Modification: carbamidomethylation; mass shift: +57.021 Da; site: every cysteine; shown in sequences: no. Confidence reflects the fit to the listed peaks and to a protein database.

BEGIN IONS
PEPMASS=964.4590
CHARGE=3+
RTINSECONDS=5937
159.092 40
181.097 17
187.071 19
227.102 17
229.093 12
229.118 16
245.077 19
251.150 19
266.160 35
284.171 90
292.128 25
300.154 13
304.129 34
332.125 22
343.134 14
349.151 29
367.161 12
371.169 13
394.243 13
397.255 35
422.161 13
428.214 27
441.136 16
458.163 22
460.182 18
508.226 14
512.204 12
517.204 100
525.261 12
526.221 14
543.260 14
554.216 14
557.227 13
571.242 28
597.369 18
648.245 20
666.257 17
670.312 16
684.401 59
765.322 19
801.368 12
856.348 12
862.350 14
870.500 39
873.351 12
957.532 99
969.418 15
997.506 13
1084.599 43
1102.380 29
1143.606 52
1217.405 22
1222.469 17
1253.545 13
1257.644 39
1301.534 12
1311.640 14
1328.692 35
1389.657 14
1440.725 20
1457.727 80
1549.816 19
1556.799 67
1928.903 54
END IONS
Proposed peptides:
1. EGYQGMVDGGNNIVEANWSSVSSIIHK	high
Modifications: none | Chemical formula: C124H191N35O43S | Calculated mass: 2890.3556 Da | Mass error: -0.1 ppm | Order taken from the database: E1-G2, Y3-M6, D8-N12, S20-V21, S23-I24, H26-K27
Fragment annotation: {"immonium W": 159.092, "b2": 187.071, "internal NN": 229.093, "internal VE": 229.118, "internal IH": 251.150, "y2-H2O": 266.160, "y2": 284.171, "internal YQ": 292.128, "internal VEA": 300.154, "b3-H2O": 332.125, "internal GGNN": 343.134, "internal GYQ": 349.151, "y3": 397.255, "b4-H2O": 460.182, "b5-H2O": 517.204, "y5": 597.369, "b6-H2O": 648.245, "b6": 666.257, "y6": 684.401, "b7": 765.322, "y8": 870.500, "y9": 957.532, "y19-H2O++": 997.506, "y10": 1143.606, "b12": 1222.469, "y11": 1257.644, "y12": 1328.692, "y13": 1457.727, "y14": 1556.799}

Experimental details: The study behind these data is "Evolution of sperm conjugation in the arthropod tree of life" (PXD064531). The protease here was trypsin. Run on Orbitrap Fusion Lumos.